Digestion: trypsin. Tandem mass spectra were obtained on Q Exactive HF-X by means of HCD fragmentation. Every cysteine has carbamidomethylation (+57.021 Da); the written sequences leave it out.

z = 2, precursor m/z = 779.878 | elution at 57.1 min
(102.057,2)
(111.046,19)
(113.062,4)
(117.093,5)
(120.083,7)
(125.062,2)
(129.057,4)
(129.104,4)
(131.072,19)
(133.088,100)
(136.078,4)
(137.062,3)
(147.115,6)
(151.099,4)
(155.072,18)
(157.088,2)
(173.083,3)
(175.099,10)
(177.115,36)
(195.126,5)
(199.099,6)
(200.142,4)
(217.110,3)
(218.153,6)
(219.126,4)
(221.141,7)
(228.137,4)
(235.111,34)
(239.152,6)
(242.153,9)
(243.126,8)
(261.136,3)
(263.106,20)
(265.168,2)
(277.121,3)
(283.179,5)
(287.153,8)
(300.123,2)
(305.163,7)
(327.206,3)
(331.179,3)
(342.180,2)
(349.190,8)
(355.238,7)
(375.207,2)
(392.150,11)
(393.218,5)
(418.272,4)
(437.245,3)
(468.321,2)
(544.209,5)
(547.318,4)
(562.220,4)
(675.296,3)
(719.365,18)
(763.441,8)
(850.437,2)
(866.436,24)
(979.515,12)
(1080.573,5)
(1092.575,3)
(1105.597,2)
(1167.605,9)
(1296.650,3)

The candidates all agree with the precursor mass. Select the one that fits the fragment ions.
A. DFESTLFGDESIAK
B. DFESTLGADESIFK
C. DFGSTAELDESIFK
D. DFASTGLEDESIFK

A
Number of matched b and y ions: 12 for A, 8 for B, 3 for C and 3 for D.

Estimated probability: 0.99
Fragment assignments:
- E immonium, 102.057
- F immonium, 120.083
- y1-H2O, 129.104
- y1, 147.115
- y2-H2O, 200.142
- y2, 218.153
- a2, 235.111
- b2, 263.106
- b3, 392.150
- y4, 418.272
- y5, 547.318
- b5-H2O, 562.220
- y7, 719.365
- y8, 866.436
- y9, 979.515
- y10, 1080.573
- y11, 1167.605
- y12, 1296.650